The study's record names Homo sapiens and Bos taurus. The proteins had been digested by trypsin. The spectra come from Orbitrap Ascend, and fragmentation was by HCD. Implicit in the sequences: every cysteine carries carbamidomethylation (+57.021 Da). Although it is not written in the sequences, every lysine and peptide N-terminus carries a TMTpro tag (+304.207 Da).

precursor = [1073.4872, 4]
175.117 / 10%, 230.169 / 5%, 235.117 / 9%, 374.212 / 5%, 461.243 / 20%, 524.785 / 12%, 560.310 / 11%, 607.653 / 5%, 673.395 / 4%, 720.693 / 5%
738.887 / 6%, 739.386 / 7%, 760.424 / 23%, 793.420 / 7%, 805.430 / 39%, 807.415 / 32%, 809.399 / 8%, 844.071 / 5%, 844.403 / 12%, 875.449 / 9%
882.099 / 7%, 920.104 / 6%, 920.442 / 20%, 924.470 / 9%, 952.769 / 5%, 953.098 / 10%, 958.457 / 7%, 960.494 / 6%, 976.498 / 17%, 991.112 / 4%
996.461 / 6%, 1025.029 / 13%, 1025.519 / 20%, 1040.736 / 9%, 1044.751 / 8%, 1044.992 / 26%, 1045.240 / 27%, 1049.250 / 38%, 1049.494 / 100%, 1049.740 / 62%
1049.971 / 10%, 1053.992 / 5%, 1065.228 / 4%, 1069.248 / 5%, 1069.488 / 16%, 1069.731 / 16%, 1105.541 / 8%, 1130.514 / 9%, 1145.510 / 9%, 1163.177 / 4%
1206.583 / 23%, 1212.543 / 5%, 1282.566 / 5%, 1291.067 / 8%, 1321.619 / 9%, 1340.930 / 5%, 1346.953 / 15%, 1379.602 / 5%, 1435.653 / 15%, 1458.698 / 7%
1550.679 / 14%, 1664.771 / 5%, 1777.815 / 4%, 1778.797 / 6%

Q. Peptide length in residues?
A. 38 residues.

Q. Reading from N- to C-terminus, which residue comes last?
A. Arginine [R].

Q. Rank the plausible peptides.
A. TGGIGDSRPPSFHPHAGGGS[Phospho]QENLDNDTETDSLVSAQR (confidence 99%)

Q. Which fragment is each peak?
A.
805.430,b6
807.415,b13^2
760.424,y7
1206.583,y11
461.243,y4
976.498,y9
1435.653,y13
1550.679,y14
524.785,b8^2
560.310,y5
953.098,b25^3+i
175.117,y1
1321.619,y12
924.470,b15^2
875.449,y8
1105.541,y10
739.386,b12^2+i
738.887,b12^2
374.212,y3
952.769,b25^3
1777.815,y16
673.395,y6

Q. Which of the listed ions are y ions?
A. y1, y3, y4, y5, y6, y7, y8, y9, y10, y11, y12, y13, y14 and y16.

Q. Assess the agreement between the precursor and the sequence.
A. Using the theoretical m/z of 1073.4957, one obtains an error of -7.9 ppm.

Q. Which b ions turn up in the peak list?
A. b6, b8, b12, b13, b15 and b25.